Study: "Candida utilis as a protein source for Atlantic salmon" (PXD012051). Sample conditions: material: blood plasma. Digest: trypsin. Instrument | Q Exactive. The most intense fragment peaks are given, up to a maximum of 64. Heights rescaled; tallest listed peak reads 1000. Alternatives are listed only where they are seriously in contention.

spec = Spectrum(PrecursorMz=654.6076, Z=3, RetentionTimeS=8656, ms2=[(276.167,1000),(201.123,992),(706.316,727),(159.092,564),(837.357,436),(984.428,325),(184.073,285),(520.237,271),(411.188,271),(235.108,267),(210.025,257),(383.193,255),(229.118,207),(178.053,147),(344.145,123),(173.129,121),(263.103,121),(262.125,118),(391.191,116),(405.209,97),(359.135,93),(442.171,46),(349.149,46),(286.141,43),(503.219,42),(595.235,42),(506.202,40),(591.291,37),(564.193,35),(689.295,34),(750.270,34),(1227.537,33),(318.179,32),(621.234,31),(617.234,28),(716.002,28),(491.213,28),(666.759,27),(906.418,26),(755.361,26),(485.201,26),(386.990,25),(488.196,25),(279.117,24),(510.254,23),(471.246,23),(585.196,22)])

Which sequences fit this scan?
DIDFEDGWFMWEDTR, probability 0.99

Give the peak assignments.
immonium W 159.092 | a2 201.123 | b2 229.118 | int(DF-CO) 235.108 | int(DF) 263.103 | y2 276.167 | int(FM) 279.117 | b3 344.145 | int(DGW) 359.135 | y3 391.191 | b4 491.213 | int(DGWF) 506.202 | y4 520.237 | y5-NH3 689.295 | y5 706.316 | y6 837.357 | y7 984.428

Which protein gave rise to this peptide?
Phosphatidylcholine-sterol acyltransferase (lcat, A0A1S3KMB6), residues 307 to 321 (other genes whose proteins hold it: 2).